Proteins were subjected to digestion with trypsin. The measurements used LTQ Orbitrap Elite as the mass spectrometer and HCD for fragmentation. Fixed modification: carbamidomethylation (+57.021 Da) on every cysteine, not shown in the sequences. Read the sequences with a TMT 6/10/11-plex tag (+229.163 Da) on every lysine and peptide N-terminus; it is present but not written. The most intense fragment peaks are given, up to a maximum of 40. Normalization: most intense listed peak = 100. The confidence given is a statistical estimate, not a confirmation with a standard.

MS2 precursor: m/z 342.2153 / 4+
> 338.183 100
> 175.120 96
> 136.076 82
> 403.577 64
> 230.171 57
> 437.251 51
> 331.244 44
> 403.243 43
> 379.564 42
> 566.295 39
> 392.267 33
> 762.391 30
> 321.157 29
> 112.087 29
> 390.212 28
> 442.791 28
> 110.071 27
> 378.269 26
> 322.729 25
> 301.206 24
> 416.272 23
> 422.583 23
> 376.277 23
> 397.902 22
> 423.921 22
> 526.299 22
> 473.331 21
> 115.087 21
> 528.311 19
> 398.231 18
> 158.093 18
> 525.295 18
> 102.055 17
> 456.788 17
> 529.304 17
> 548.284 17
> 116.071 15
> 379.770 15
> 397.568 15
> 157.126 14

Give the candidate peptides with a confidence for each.
KGREVYR (0.99)

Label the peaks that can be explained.
102.055	Imm-E
112.087	Imm-R-NH3
136.076	Imm-Y
158.093	y1-NH3
175.120	y1
230.171	whole tag
321.157	y2-NH3
322.729	b2++
338.183	y2
390.212	y6++
392.267	b3-NH3++
437.251	y3
456.788	b4-NH3++
548.284	y4-H2O
566.295	y4
762.391	y6-NH3

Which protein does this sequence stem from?
Large ribosomal subunit protein eL18 (Rpl18, P35980), residues 144 to 150.